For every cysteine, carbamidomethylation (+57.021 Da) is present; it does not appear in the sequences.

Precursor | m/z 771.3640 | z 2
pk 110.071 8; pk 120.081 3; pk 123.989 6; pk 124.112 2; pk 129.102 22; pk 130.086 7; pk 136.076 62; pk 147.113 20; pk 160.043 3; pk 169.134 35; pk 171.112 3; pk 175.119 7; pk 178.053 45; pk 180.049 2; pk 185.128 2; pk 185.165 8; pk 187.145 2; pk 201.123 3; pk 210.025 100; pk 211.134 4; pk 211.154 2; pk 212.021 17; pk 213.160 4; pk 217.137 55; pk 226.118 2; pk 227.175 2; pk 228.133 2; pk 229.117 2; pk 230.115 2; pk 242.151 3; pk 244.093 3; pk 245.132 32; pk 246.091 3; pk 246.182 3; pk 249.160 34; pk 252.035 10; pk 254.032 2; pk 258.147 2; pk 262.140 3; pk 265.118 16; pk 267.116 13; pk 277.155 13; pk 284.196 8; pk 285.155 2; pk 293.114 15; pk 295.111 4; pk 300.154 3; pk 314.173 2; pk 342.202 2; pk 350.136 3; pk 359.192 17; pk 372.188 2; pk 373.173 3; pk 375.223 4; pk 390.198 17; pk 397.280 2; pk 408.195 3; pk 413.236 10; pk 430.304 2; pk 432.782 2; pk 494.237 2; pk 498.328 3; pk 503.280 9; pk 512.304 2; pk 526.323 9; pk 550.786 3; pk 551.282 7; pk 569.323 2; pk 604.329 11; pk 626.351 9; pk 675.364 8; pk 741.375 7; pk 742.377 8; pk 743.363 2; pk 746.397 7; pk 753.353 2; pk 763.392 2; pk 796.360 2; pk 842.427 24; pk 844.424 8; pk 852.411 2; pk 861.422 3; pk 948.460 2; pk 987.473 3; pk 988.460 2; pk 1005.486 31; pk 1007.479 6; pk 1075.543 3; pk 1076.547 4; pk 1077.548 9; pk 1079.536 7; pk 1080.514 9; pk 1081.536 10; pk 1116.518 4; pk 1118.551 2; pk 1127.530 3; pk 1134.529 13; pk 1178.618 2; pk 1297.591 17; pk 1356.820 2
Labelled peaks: 147.113 is y1 +K; 390.198 is y3 +NE; 503.280 is y4 +I; 604.329 is y5 +T; 675.364 is y6 +A; 746.397 is y7 +A; 861.422 is y8 +D; 948.460 is y9 +S; 1005.486 is y10 +G; 1134.529 is y11 +E; 1297.591 is y12 +Y; 245.132 is b2 +IM; 408.195 is b3 +Y; 129.102 is y1-H2O; 130.086 is y1-NH3; 258.147 is y2-H2O; 372.188 is y3-H2O; 373.173 is y3-NH3; 987.473 is y10-H2O; 988.460 is y10-NH3; 494.237 is y10-H2O(2+); 1116.518 is y11-H2O; 217.137 is a2; 350.136 is internal YEG; 136.076 is Y immonium
Leading candidate: IMYEGSDAATINEK
Confidence: 0.99
Could also be: none close
Chemical formula: C65H104N16O25S; Calculated mass: 1540.7079 Da; Precursor mass error: +3.6 ppm; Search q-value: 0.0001; Measured neutral mass: 1540.713 Da; Order taken from the database: I1-M2, N12-E13

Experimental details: Proteins were subjected to digestion with trypsin. The experiment used Q Exactive HF as its mass spectrometer.